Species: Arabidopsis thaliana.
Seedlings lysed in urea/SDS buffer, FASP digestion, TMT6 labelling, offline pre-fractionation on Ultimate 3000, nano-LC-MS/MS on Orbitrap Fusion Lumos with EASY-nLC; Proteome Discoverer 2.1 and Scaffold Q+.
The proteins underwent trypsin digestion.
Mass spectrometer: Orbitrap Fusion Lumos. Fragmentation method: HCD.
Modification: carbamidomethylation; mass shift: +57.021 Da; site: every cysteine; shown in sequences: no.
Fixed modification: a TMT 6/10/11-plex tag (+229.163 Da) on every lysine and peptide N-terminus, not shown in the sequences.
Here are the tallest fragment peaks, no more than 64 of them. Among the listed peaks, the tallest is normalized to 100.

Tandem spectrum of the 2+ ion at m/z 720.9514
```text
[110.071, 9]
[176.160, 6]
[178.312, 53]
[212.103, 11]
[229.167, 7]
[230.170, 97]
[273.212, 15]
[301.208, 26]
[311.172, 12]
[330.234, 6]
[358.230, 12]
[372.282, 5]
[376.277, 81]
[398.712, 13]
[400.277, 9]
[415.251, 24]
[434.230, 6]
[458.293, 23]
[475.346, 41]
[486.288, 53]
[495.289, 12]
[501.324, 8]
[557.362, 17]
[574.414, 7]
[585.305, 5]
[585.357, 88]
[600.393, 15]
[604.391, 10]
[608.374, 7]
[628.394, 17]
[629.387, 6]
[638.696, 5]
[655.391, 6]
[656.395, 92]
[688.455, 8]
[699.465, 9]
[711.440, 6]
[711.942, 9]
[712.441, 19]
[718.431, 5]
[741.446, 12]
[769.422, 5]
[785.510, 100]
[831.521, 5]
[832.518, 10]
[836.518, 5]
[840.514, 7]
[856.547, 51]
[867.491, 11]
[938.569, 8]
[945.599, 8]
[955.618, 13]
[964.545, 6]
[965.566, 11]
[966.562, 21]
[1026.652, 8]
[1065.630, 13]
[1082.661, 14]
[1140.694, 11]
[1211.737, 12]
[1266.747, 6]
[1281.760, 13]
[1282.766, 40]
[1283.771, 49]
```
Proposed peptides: {"ANAVAPNVVK": "99%"}
Mods: only the fixed ones
Chemical formula: C59[13C]8H115N15[15N]2O17
Theoretical neutral mass: 1439.8866 Da
Precursor error: +1.1 ppm
Intensity explained: 66%
Bonds covered: 9 of 9
Fragment ions: y1 +K at 376.277, y2 +V at 475.346, y3 +V at 574.414, y4 +N at 688.455, y5 +P at 785.510, y6 +A at 856.547, y7 +V at 955.618, y8 +A at 1026.652, y9 +N at 1140.694, b1 +A at 301.208, b2 +N at 415.251, b3 +A at 486.288, b4 +V at 585.357, b5 +A at 656.395, b7 +PN at 867.491, b8 +V at 966.562, b9 +V at 1065.630, a1 at 273.212, a3 at 458.293, a4 at 557.362, a8 at 938.569, prec-H2O++ at 711.942, prec-NH3++ at 712.441, int. PN at 212.103, int. PNV at 311.172, cleaved tag at 230.170
Likely also present: GITVVHEVK, 2+, precursor 720.45. Ions: b2 at 400.277, b3 at 501.324, b4 at 600.393, y3 at 604.391, b5 at 699.465, y4 at 741.446, b6 at 836.518, y5 at 840.514, b7 at 965.566